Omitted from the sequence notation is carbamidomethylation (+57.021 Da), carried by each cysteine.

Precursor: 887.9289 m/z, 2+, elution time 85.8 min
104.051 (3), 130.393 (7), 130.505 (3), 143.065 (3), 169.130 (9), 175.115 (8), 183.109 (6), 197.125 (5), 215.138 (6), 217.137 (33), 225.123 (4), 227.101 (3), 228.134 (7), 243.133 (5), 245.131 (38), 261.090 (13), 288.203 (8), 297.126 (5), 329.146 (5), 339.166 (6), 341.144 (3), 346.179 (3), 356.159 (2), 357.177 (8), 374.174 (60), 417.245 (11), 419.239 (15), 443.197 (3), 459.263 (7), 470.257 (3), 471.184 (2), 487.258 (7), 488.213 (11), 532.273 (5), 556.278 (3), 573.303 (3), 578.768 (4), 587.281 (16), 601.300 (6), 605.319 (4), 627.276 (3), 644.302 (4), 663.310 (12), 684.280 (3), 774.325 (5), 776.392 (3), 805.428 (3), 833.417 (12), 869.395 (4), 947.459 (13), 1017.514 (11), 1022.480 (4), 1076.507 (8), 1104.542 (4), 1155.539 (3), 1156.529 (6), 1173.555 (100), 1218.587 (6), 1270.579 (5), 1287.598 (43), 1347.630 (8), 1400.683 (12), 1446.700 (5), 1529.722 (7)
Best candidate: IMEINPENGIMDELR with an M+1 precursor (confidence 0.90)
Modifications: none | Formula: C74H124N20O26S2 | Intensity explained: 79% | Bond coverage: 12 of 14 | Precursor neutral mass: 1773.843 Da (M+1 peak) | Order not shown by the fragments: I1-M2, L14-R15
Annotated peaks: 104.05 [imm(M)] | 215.14 [int(EI-CO)] | 217.14 [a2] | 225.12 [int(EI-H2O)] | 227.10 [int(PE)] | 228.13 [int(IN)] | 243.13 [int(EI)] | 245.13 [b2] | 261.09 [int(ME)] | 288.20 [y2] | 339.17 [int(EIN-H2O)] | 341.14 [int(NPE)] | 346.18 [a3] | 356.16 [b3-H2O] | 357.18 [int(EIN)] | 374.17 [b3] | 417.25 [y3] | 459.26 [a4] | 487.26 [b4] | 488.21 [int(MEIN)] | 532.27 [y4] | 573.30 [a5] | 578.77 [y10-NH3^2] | 587.28 [y10^2] | 601.30 [b5] | 644.30 [y11^2] | 663.31 [y5] | 776.39 [y6] | 833.42 [y7] | 947.46 [y8] | 1076.51 [y9] | 1155.54 [y10-H2O] | 1156.53 [y10-NH3] | 1173.56 [y10] | 1270.58 [y11-NH3] | 1287.60 [y11] | 1400.68 [y12] | 1529.72 [y13]

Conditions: Derived from Marchantia polymorpha. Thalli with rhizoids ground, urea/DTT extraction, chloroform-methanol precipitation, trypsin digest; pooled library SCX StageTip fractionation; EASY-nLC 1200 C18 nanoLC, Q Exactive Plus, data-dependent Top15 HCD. Sample conditions: run type: fraction series; material: thallus with rhizoids; pooled conditions: Tak-1, Tak-2, Mpfer-1, Mpmri-1; extract: strong cation exchange fractionation; fraction: SCX fraction 7. The protease here was trypsin. MS/MS on Q Exactive Plus, fragmentation by HCD.